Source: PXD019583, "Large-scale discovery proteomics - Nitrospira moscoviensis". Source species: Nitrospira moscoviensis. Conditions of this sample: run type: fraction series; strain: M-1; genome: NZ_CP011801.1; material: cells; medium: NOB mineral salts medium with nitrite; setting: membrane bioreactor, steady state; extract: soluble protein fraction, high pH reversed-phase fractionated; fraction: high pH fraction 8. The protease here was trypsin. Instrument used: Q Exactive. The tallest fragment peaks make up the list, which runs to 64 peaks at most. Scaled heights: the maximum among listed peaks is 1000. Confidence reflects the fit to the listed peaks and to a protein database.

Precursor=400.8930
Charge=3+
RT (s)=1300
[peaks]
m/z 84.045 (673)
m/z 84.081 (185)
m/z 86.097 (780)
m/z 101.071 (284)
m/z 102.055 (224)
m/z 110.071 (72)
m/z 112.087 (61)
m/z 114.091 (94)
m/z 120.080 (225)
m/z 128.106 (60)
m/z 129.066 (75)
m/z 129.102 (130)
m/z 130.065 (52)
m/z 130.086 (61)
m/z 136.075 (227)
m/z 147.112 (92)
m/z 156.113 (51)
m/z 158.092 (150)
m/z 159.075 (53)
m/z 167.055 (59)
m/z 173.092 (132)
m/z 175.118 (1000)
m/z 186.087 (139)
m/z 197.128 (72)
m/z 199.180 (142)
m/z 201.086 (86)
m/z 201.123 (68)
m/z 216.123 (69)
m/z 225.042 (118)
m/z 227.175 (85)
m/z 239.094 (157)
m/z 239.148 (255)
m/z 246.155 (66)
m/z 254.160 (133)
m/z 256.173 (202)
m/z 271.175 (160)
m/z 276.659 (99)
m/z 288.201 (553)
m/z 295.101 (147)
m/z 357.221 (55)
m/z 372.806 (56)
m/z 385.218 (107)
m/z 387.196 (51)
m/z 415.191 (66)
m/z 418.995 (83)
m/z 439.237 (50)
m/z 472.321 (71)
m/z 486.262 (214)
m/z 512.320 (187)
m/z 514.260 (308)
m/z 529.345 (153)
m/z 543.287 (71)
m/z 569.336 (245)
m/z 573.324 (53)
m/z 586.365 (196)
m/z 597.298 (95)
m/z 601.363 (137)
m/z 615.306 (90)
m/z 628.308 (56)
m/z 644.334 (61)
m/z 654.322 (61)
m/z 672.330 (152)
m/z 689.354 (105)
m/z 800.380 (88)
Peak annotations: [(84.045, "E-H2O immonium"), (86.097, "L/I immonium"), (101.071, "Q immonium"), (102.055, "E immonium"), (112.087, "R-NH3 immonium"), (120.080, "b2-NH3²⁺"), (158.092, "y1-NH3"), (159.075, "internal TG"), (175.118, "y1"), (186.087, "internal GQ"), (199.180, "internal LL-CO"), (227.175, "internal LL"), (239.148, "b2-NH3"), (256.173, "b2"), (271.175, "y2-NH3"), (288.201, "y2"), (357.221, "a3"), (385.218, "b3"), (415.191, "internal REE"), (486.262, "a4"), (512.320, "y4-NH3"), (514.260, "b4"), (529.345, "y4"), (569.336, "y5-NH3"), (586.365, "y5"), (597.298, "b5-H2O"), (615.306, "b5"), (644.334, "a6"), (654.322, "b6-H2O"), (672.330, "b6"), (800.380, "b7")]
Best candidate: VREETGQLLR [confident, 99%]
Mods: none
Formula: C50H89N17O17
Monoisotopic mass: 1199.6622 Da
Bonds covered: 8 of 9
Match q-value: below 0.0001
From protein: 1-deoxy-D-xylulose-5-phosphate synthase (dxs, A0A0K2G973)
Residues: 201-210
Organism: Nitrospira moscoviensis
Order not fixed by the main ion series: V1-R2